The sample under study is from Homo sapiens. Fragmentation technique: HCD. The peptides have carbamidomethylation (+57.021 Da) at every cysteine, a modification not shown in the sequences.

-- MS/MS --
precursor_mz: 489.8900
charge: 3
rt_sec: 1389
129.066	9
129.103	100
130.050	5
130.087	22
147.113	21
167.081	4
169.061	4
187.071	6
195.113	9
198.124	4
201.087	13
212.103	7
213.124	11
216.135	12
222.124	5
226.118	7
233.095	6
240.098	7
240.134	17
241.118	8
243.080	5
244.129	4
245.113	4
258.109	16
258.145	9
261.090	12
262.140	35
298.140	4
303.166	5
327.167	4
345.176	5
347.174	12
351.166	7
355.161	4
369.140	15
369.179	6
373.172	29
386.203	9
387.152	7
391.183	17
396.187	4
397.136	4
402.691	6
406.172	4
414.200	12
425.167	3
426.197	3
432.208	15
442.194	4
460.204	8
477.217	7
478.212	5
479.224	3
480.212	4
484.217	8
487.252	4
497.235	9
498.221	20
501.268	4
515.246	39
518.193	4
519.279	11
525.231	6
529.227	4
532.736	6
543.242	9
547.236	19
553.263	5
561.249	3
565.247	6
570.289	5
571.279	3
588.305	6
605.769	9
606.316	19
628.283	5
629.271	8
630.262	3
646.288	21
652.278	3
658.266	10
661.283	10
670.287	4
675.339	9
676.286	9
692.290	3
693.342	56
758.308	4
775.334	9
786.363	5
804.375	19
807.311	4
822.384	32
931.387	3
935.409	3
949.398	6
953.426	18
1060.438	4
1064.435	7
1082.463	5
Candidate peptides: {"KEGAEMESSKEDK": "near certain"}
Monoisotopic mass: 1466.6559 Da; Error: -5.3 ppm; Share of listed intensity explained: 76%; Backbone bonds with an ion: 11 of 12; Source protein: Nucleotide exchange factor SIL1 (SIL1, Q9H173); Taxon: Homo sapiens; Observed mass: 1466.648 Da; Residues the ladder does not order: G3-A4
Ions assigned: 129.066 is int GA; 129.103 is y1-H2O; 130.087 is y1-NH3; 147.113 is y1; 169.061 is int EG-H2O; 187.071 is int EG; 198.124 is int SK-H2O; 201.087 is int AE; 216.135 is int SK; 233.095 is int EM-CO; 240.098 is int EGA-H2O; 240.134 is b2-H2O; 241.118 is b2-NH3; 243.080 is int EM-H2O; 244.129 is y2-H2O; 245.113 is y2-NH3; 258.109 is int EGA; 258.145 is b2; 261.090 is int EM; 262.140 is y2; 298.140 is b3-NH3; 303.166 is int SSK; 327.167 is int SKE-H2O; 345.176 is int SKE; 347.174 is y6++; 369.179 is b4-NH3; 373.172 is y3-H2O; 386.203 is b4; 387.152 is int EGAE; 391.183 is y3; 402.691 is y7-H2O++; 432.208 is int ESSK; 460.204 is int SKED; 477.217 is y8++; 484.217 is precursor-NH3+++; 487.252 is a5; 497.235 is b5-H2O; 498.221 is b5-NH3; 501.268 is y4-H2O; 515.246 is b5; 519.279 is y4; 532.736 is y9-H2O++; 588.305 is y5-H2O; 605.769 is y11++; 606.316 is y5; 628.283 is b6-H2O; 646.288 is b6; 652.278 is b12-H2O++; 661.283 is b12++; 670.287 is y12++; 693.342 is y6; 758.308 is b7-NH3; 775.334 is b7; 804.375 is y7-H2O; 822.384 is y7; 931.387 is b9-H2O; 935.409 is y8-H2O; 949.398 is b9; 953.426 is y8; 1082.463 is y9